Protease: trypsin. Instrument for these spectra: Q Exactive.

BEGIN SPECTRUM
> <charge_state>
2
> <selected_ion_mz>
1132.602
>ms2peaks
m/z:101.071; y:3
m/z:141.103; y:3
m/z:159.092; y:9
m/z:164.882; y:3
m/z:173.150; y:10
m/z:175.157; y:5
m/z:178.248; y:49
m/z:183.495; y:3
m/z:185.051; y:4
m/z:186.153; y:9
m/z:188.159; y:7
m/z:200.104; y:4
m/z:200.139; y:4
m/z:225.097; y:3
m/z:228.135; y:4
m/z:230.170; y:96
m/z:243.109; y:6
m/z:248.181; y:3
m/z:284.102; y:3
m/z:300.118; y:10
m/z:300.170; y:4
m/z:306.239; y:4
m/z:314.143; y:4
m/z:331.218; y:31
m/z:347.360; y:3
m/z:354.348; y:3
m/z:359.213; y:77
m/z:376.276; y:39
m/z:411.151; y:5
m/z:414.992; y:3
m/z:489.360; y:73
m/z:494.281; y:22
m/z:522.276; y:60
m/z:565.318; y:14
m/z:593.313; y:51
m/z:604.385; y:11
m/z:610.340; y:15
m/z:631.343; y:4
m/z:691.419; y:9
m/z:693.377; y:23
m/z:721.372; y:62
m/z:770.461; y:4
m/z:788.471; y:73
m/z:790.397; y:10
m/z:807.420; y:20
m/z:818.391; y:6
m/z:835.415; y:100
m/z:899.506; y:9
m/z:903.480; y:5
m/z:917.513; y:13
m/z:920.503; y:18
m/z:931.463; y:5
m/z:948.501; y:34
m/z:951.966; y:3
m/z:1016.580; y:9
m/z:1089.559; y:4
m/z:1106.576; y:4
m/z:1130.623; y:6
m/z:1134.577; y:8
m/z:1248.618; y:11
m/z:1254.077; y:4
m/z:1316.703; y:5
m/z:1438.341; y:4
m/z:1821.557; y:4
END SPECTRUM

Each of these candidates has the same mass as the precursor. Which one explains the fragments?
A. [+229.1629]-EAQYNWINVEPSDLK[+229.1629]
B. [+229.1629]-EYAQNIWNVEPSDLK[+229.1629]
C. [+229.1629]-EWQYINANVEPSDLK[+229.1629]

B, sequence [+229.1629]-EYAQNIWNVEPSDLK[+229.1629]. Tally of matched b and y ions: 13 for A, 17 for B and 11 for C.

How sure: 99%
Fragment ions:
imm Q	101.071
imm W	159.092
AQ internal	200.104
NI-CO internal	200.139
NI internal	228.135
intact tag	230.170
QN internal	243.109
PSD internal	300.118
IW internal	300.170
AQN internal	314.143
a1	331.218
b1	359.213
y1	376.276
y2	489.360
a2	494.281
b2	522.276
a3	565.318
b3	593.313
y3	604.385
y4	691.419
a4	693.377
b4	721.372
y5-H2O	770.461
y5	788.471
a5	807.420
b5-NH3	818.391
b5	835.415
y6-H2O	899.506
y6	917.513
a6	920.503
b6-NH3	931.463
b6	948.501
y7	1016.580
a7	1106.576
y8	1130.623
b7	1134.577
b8	1248.618
y9	1316.703